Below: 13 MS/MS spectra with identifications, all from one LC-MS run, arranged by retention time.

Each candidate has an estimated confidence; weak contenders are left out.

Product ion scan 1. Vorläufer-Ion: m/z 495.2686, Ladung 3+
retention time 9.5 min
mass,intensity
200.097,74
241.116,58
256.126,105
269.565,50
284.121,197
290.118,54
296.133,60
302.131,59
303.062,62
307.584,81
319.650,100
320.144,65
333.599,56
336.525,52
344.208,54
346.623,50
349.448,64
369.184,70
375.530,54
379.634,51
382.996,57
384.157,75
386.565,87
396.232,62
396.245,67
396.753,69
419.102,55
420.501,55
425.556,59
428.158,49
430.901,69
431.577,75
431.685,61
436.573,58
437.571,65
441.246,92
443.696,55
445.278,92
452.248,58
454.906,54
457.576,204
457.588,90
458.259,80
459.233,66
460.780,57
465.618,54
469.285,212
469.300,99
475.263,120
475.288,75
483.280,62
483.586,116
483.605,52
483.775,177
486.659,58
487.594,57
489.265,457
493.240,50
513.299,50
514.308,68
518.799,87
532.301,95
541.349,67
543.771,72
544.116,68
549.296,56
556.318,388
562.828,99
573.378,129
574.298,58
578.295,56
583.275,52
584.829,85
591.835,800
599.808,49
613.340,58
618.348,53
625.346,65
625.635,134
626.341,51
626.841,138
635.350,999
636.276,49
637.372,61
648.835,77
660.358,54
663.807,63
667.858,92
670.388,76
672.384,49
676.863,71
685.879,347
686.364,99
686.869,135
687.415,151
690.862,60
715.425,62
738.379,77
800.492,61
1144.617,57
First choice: [Acetyl]-ATSASSHLNKGIKQ
Match probability: 0.99
Explained intensity: 43%
Interpreted peaks:
y4: 445.278
y5: 573.378
y6: 687.415
y6++: 344.208
y7: 800.492
y8++: 469.285
y10++: 556.318
y11++: 591.835
y12++: 635.350
y13++: 685.879
y13+++: 457.588
b3: 302.131
y6-NH3: 670.388
y12-H2O++: 626.341
y12-NH3++: 626.841
y13-H2O++: 676.863
b3-H2O: 284.121
b13-H2O++: 660.358
p-H2O+++: 489.265

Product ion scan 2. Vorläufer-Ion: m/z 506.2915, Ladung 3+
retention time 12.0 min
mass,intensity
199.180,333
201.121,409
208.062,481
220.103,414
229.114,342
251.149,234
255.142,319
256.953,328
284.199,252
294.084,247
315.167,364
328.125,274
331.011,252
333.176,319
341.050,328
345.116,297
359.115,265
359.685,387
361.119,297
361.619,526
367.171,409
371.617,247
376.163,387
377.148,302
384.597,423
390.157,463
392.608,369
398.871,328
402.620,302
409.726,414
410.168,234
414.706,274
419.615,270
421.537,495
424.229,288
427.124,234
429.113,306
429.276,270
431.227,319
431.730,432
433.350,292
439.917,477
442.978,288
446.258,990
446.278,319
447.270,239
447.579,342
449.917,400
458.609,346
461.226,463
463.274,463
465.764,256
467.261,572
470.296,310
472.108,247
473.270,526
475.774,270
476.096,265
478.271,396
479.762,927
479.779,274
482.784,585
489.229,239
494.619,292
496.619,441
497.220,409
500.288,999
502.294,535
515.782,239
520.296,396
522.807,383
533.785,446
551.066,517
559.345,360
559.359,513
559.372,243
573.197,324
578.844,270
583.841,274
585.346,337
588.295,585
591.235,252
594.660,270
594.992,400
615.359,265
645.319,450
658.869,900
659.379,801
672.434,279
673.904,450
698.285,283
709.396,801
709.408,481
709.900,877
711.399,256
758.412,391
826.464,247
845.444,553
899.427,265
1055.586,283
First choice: VTSKGDKELLIGKE
Match probability: 0.99
Explained intensity: 27%
Interpreted peaks:
y3: 333.176
y4: 446.258
y5: 559.345
y6: 672.434
y9++: 522.807
y11++: 615.359
y12++: 658.869
y13++: 709.396
b2: 201.121
b5: 473.270
b6: 588.295
b8: 845.444
b9++: 479.762
y3-H2O: 315.167
b8-NH3++: 414.706
b11-H2O++: 583.841
p-H2O+++: 500.288
internal LIG: 284.199
y13++ isotope: 709.900

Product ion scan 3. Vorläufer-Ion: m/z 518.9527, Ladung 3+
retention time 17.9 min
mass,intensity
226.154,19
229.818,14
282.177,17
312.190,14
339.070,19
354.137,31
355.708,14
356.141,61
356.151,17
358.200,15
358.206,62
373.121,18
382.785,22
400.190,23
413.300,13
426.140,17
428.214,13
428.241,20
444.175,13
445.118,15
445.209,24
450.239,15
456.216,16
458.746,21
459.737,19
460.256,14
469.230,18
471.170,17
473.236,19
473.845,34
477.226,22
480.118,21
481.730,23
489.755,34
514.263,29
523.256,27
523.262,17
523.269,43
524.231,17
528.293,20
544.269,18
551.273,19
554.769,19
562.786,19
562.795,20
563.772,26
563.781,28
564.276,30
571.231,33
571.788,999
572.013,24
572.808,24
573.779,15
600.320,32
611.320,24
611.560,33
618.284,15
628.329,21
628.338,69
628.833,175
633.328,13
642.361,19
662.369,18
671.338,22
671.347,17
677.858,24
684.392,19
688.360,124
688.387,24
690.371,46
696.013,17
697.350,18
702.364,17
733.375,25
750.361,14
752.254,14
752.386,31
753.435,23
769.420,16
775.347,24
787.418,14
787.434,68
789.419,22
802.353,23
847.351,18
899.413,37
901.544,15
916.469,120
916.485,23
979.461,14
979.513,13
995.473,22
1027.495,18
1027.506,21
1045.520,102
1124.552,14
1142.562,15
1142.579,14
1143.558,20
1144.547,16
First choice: TVVLPEEVSKDNPK
Match probability: 0.99
Explained intensity: 49%
Interpreted peaks:
y3: 358.206
y4: 473.236
y6: 688.360
y7: 787.434
y8: 916.469
y8++: 458.746
y9: 1045.520
y9++: 523.262
y10: 1142.562
y10++: 571.788
y11++: 628.329
y12++: 677.858
y2-H2O: 226.154
y4-NH3: 456.216
y6-NH3: 671.338
y7-H2O: 769.420
y9-H2O: 1027.506
y9-H2O++: 514.263
y10-H2O: 1124.552
y10-H2O++: 562.786
b3-H2O: 282.177
internal LPEE: 469.230
y10 isotope: 1143.558

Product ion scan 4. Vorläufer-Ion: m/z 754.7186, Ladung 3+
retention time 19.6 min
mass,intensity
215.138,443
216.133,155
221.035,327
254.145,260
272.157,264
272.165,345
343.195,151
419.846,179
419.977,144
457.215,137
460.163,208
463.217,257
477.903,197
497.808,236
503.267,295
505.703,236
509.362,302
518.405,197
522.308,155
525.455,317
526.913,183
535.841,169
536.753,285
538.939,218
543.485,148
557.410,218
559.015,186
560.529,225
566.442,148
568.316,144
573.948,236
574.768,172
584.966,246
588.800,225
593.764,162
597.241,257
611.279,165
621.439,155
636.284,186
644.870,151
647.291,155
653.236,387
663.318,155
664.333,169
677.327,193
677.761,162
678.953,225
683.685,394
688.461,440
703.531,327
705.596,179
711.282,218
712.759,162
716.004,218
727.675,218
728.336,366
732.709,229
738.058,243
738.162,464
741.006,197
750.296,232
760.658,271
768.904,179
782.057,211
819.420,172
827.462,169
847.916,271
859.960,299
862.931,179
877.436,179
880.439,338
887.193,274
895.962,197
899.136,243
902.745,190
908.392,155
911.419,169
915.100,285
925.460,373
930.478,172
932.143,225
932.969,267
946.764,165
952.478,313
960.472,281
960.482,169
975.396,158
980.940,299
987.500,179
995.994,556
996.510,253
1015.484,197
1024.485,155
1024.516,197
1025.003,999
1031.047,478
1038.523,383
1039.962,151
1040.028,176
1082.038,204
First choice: SVESASGETLHSPKVGQPGAAGPV
Match probability: 0.90
Explained intensity: 13%
Interpreted peaks:
y2: 215.138
y3: 272.157
y4: 343.195
y7: 568.316
y20++: 930.478
y22++: 1038.523
b17++: 847.916
b20++: 960.472
b21++: 995.994
b22++: 1024.516
b22-H2O++: 1015.484

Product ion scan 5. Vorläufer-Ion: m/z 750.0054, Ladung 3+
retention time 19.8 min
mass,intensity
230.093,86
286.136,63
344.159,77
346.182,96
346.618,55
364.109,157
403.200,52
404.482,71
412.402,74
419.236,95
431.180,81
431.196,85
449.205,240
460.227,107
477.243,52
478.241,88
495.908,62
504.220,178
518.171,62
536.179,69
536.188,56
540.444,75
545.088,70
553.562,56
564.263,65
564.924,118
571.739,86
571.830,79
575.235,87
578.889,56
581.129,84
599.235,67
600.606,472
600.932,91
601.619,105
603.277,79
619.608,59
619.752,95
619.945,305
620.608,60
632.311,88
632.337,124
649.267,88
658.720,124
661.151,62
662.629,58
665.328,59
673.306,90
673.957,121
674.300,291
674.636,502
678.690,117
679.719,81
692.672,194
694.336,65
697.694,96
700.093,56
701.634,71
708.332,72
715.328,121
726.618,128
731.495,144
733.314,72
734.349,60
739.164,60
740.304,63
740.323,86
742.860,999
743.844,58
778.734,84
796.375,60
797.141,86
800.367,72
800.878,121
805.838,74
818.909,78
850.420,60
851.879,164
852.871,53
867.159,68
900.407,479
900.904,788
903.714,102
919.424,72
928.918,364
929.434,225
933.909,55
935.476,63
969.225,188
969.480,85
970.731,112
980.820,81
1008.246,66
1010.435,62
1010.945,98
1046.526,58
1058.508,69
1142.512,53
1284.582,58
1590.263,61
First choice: LDYGPCDPPSNSQELKGQYH
Match probability: 0.90
Explained intensity: 31%
Interpreted peaks:
y4: 504.220
y5: 632.311
y12++: 694.336
y13++: 742.860
y14++: 800.367
y15++: 851.879
y16++: 900.407
y17++: 928.918
y18++: 1010.435
b4: 449.205
b6: 649.267
y13-NH3++: 734.349
b4-H2O: 431.196
internal KGQY: 477.243
y16++ isotope: 900.904

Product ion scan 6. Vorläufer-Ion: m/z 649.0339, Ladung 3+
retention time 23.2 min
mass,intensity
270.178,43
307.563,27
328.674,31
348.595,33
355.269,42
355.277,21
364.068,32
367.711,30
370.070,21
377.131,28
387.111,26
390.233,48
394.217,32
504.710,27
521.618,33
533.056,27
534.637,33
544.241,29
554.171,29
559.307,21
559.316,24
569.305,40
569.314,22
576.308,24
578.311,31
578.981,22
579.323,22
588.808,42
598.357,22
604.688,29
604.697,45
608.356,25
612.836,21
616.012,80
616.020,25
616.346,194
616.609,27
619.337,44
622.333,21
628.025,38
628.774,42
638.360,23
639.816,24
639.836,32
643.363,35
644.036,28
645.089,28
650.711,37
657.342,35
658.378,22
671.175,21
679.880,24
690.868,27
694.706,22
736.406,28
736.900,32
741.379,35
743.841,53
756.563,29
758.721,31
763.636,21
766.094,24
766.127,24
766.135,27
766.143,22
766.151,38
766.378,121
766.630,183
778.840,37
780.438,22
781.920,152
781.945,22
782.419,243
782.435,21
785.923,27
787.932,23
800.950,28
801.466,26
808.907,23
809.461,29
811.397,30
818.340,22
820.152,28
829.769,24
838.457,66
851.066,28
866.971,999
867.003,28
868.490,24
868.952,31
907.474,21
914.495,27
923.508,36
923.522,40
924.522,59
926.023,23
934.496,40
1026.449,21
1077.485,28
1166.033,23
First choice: VIGISQLVRMNSKEKKD
Match probability: 0.90
Explained intensity: 38%
Interpreted peaks:
y3: 390.233
y6++: 367.711
y13++: 781.920
y14++: 838.457
y14+++: 559.307
y15++: 866.971
y16++: 923.508
y16+++: 616.012
b3: 270.178
b6: 598.357
y16-H2O++: 914.495
p-NH3+++: 643.363
y13++ isotope: 782.419

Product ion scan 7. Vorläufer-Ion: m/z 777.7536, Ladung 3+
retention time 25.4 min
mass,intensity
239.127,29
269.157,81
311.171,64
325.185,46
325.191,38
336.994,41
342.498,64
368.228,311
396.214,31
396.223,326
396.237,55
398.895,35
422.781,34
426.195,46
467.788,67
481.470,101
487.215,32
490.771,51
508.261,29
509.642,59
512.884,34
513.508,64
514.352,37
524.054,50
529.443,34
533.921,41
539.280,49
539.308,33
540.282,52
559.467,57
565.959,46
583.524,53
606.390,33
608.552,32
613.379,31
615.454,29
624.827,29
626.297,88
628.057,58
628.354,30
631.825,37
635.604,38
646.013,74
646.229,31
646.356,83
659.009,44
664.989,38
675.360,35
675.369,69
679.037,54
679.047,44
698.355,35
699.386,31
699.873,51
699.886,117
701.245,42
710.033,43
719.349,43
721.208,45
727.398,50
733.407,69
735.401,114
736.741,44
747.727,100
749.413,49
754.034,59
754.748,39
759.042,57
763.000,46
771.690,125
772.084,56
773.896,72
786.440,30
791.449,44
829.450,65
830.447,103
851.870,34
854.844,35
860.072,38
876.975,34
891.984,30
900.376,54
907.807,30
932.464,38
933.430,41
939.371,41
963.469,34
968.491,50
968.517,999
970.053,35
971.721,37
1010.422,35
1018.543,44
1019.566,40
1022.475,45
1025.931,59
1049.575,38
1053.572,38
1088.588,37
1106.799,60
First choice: AGPAVPQEAIPLQKEQPPPQVH
Match probability: 0.90
Explained intensity: 31%
Interpreted peaks:
y12++: 699.386
y14++: 791.449
y17++: 968.517
y19++: 1053.572
b5: 396.223
b16++: 829.450
b21++: 1088.588
a5: 368.228
p-NH3+++: 772.084
internal VPQ: 325.185
internal PQEAI: 539.280

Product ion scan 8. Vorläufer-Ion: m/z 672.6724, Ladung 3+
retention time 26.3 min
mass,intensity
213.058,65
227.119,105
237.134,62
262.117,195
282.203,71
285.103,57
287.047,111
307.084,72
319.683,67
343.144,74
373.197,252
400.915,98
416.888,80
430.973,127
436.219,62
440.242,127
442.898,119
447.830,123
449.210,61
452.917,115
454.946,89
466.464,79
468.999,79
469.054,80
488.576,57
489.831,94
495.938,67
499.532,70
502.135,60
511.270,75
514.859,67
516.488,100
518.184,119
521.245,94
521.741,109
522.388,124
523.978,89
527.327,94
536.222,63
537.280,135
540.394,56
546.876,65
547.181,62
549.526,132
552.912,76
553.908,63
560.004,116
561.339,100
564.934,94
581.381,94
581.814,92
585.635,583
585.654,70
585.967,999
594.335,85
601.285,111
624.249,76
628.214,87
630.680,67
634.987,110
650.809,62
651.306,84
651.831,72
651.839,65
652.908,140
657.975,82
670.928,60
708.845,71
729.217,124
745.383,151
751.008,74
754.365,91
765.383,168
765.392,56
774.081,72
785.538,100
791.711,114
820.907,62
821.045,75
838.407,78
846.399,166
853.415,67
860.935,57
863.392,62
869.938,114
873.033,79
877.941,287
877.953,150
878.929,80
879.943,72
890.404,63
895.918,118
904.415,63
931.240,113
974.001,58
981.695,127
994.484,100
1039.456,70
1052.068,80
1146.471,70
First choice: NFPQIDTPNMLPAHHRQ
Match probability: 0.90
Explained intensity: 12%
Interpreted peaks:
y3: 440.242
y6: 745.383
y6++: 373.197
y12++: 708.845
y13++: 765.383
y15++: 877.941
b2: 262.117
y14-NH3++: 820.907

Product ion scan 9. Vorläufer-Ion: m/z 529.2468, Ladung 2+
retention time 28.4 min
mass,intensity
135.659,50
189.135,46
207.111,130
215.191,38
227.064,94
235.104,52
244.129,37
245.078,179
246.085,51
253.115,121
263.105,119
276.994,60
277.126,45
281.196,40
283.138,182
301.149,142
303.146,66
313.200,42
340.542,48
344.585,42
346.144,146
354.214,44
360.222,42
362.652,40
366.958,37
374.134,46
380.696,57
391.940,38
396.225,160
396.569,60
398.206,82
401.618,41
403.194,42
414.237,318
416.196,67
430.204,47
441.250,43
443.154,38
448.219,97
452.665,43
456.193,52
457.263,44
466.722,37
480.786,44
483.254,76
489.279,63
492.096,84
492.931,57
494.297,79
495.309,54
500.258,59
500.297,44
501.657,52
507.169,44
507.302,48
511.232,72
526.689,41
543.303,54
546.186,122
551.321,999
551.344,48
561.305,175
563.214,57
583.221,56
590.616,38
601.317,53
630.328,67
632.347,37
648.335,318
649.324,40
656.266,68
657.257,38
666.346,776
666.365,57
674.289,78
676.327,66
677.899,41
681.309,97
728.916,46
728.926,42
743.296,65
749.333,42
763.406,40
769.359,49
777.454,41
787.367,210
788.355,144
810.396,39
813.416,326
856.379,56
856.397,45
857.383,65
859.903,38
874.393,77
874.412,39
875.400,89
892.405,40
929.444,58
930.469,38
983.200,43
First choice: EDFDGKLSF
Match probability: 0.99
Explained intensity: 51%
Interpreted peaks:
y2: 253.115
y4: 494.297
y5: 551.321
y6: 666.346
y7: 813.416
b2: 245.078
b4: 507.169
b7++: 403.194
b8: 892.405
y2-H2O: 235.104
y6-H2O: 648.335
y6-NH3: 649.324
y7-H2O++: 398.206
b2-H2O: 227.064
b3-H2O: 374.134
b5-H2O: 546.186
b6-H2O: 674.289
b7-H2O: 787.367
b7-NH3: 788.355
b8-H2O: 874.393
internal DF: 263.105
internal DGK: 301.149
internal DGKL: 414.237
internal FDGK: 448.219

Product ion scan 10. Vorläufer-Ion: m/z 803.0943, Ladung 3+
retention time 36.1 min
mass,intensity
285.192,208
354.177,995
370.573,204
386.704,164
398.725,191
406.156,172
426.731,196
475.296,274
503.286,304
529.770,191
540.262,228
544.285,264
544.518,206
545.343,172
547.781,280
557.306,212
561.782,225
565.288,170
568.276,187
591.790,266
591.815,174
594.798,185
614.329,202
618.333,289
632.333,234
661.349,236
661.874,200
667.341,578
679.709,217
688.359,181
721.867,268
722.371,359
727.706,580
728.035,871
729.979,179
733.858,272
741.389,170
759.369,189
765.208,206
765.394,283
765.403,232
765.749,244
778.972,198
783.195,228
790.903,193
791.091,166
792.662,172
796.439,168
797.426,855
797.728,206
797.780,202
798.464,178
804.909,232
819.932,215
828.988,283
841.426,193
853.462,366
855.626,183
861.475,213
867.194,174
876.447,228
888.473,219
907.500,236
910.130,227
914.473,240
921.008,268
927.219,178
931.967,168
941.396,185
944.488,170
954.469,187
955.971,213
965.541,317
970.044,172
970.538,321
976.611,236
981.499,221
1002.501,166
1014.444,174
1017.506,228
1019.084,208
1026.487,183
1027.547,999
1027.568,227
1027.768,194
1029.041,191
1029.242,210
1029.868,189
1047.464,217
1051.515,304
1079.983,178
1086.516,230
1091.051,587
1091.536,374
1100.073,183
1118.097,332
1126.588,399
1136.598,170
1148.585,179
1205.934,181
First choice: IIFEEHTQSPIFLGKVVDPTH
Match probability: 0.99
Explained intensity: 40%
Interpreted peaks:
y3: 354.177
y5: 568.276
y6: 667.341
y8++: 426.731
y9: 965.541
y12++: 661.874
y15++: 819.932
y16++: 888.473
y18++: 1017.506
y19++: 1091.051
y19+++: 727.706
y20+++: 765.394
b4: 503.286
b5: 632.333
b10++: 591.790
b12++: 721.867
b17++: 970.044
b18++: 1027.547
b20++: 1126.588
y17-NH3++: 944.488
b20-NH3++: 1118.097
p-NH3+++: 797.426
internal GKV: 285.192
b12++ isotope: 722.371
y19+++ isotope: 728.035
b17++ isotope: 970.538

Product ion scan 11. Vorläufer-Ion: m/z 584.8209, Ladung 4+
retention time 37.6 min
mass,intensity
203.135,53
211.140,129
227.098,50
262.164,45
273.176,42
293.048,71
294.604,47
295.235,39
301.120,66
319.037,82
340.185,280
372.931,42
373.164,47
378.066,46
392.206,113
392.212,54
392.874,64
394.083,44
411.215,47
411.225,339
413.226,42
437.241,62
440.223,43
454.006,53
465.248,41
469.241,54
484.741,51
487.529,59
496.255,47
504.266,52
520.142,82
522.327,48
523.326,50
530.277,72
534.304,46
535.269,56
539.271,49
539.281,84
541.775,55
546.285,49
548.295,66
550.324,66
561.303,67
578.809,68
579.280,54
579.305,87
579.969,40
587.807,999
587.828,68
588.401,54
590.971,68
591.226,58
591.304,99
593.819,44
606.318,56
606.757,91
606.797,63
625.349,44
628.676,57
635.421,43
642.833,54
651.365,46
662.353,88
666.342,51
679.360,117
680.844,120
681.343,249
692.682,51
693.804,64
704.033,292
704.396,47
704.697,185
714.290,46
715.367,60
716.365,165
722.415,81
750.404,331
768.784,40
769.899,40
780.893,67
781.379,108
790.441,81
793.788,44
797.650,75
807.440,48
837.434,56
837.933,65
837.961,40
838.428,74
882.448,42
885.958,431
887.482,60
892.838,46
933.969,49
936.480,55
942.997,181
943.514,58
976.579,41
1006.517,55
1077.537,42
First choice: ILPELPLEAWPATDKTKREE
Match probability: 0.99
Explained intensity: 47%
Interpreted peaks:
y4: 561.303
y5: 662.353
y6: 790.441
y8: 1006.517
y9: 1077.537
y9++: 539.281
y10++: 587.807
y10+++: 392.206
y11++: 680.844
y12++: 716.365
y13++: 780.893
y14++: 837.434
y15++: 885.958
y15+++: 590.971
y16+++: 628.676
y18+++: 704.033
b9: 976.579
b15++: 837.961
y9-H2O++: 530.277
y10-H2O++: 578.809
y10-NH3++: 579.305
y16-NH3++: 933.969
b17-H2O++: 943.514
internal LPE: 340.185
internal PLEA: 411.225
internal PELP: 437.241
internal PELPL: 550.324
y15+++ isotope: 591.304
y14++ isotope: 837.933
y14++ 2nd isotope: 838.428

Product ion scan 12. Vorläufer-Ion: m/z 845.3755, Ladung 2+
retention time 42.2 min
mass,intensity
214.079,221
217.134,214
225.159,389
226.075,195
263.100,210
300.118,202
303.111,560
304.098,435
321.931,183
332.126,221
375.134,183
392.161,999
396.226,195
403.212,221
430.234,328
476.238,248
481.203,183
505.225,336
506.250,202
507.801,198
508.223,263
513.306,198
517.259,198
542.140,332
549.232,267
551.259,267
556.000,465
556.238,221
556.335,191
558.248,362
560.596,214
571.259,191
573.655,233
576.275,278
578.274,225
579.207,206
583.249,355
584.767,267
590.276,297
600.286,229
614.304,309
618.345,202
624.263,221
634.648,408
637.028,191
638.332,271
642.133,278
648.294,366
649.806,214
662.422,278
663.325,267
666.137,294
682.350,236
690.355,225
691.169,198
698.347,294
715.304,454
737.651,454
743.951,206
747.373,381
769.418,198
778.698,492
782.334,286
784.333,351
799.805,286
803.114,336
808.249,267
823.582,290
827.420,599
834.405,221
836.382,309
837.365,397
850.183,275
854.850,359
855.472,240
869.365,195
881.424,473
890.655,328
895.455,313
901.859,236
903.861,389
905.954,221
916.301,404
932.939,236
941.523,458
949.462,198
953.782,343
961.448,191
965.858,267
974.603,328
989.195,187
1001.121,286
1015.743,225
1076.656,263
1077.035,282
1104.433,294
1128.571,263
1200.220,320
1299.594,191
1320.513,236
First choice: FDSFGDLSSASAIMGNA
Match probability: 0.90
Explained intensity: 10%
Interpreted peaks:
y4: 392.161
y6: 576.275
y7: 663.325
b2: 263.100
b7: 782.334
b8: 869.365
y4-NH3: 375.134
b3-H2O: 332.126
p-H2O++: 836.382

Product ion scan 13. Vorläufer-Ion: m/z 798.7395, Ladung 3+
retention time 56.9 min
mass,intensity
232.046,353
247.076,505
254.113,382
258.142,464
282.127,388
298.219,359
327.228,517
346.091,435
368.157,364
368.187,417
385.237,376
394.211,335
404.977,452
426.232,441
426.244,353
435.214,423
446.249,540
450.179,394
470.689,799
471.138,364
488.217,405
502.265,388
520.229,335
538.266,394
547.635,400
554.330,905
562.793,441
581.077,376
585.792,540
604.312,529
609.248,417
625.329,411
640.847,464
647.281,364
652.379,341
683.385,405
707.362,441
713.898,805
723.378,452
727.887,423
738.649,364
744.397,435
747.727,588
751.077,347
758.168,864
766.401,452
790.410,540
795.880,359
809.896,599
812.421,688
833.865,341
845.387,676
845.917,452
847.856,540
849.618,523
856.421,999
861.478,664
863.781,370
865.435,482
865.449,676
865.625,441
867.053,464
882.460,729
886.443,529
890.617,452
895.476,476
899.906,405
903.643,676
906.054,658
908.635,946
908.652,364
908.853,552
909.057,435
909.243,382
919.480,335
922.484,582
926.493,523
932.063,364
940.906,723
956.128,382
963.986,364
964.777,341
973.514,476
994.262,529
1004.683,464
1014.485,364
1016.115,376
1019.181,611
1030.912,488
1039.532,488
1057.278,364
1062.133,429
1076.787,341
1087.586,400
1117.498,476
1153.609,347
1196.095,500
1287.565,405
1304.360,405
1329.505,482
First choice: AGTSLVNFFSSLMNLEEKPAPAA
Match probability: 0.90
Explained intensity: 11%
Interpreted peaks:
y3: 258.142
y5: 426.232
y6: 554.330
y7: 683.385
y8: 812.421
y10: 1039.532
y11++: 585.792
b8: 790.410
b7-H2O: 625.329
b9-H2O: 919.480

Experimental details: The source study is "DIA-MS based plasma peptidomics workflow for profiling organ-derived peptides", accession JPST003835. Sample species: Mus musculus. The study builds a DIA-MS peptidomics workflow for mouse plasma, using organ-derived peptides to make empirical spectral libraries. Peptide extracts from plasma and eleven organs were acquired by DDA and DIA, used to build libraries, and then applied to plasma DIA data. The sample: material: plasma; extract: endogenous peptide extract. No protease step here; the peptides were measured undigested. The peptides were measured on timsTOF HT.